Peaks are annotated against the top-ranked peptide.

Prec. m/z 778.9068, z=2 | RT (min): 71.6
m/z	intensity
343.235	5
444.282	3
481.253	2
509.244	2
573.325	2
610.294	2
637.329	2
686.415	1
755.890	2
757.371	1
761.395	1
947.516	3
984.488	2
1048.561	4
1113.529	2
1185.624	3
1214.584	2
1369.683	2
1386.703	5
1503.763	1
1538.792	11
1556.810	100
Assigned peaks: {"y3": 343.235, "y4": 444.282, "a5": 481.253, "b5": 509.244, "y5": 573.325, "b6": 610.294, "y6": 686.415, "b7": 757.371, "y8": 947.516, "b9": 984.488, "y9": 1048.561, "b10": 1113.529, "y10": 1185.624, "b11": 1214.584, "y12-17": 1369.683, "y12": 1386.703, "precursor": 1556.810}
Best match: GINSHTFNIETPVK [confident, 99%]
Modifications: none
Precursor mass error: -0.3 ppm
Intensity explained: 89%
Bond coverage: 9 of 13
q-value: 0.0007
From protein: DUF3570 domain-containing protein (SAMN05444388_12510, A0A1M5W928)
Position in protein: 284-297
Peptide ends: one end was not made by the enzyme

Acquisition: Sample from Flavobacterium johnsoniae. Recorded for this sample: medium: CYE medium. The proteins had been digested by trypsin. Acquisition instrument: timsTOF Pro.